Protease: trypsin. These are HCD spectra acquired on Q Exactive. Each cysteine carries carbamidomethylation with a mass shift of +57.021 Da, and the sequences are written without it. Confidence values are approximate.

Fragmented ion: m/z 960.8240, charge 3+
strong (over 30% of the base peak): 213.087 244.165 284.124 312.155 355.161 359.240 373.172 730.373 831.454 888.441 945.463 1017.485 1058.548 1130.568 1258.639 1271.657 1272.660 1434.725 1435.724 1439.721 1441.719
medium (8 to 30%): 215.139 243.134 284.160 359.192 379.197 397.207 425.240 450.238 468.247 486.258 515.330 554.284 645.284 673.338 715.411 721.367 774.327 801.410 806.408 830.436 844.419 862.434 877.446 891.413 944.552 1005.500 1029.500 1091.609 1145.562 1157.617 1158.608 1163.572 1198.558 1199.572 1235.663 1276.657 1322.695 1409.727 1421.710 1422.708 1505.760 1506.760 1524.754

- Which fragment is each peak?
  y2 = 244.165, PDV internal = 312.155, y3 = 359.192, PDVI internal = 425.240, PDVIE internal = 554.284, y14++ = 721.367, y7 = 730.373, y8 = 801.410, b7 = 806.408, b8 = 877.446, y9 = 888.441, b9 = 1005.500, y10 = 1017.485, y20-NH3++ = 1029.500, y11 = 1130.568, b11-H2O = 1145.562, b11 = 1163.572, b12-H2O = 1258.639, b12 = 1276.657, b13-H2O = 1421.710, b13-H2O iso1 = 1422.708, b13 = 1439.721, y14 = 1441.719

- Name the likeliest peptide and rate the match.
  LGPFDYLAQGTLYPDVIESAGTNVDPK
Match confidence: probable, 90%
Other contenders: n/a

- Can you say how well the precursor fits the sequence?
  The computed m/z is 960.8149; the error is therefore +9.5 ppm.

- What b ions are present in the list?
  b7, b8, b9, b11, b12 and b13.

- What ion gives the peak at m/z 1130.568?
  The peak at m/z 1130.568 comes from y11, that is, the last 11 residues (IESAGTNVDPK), charge 1+.

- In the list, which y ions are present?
  y2, y3, y7, y8, y9, y10, y11 and y14.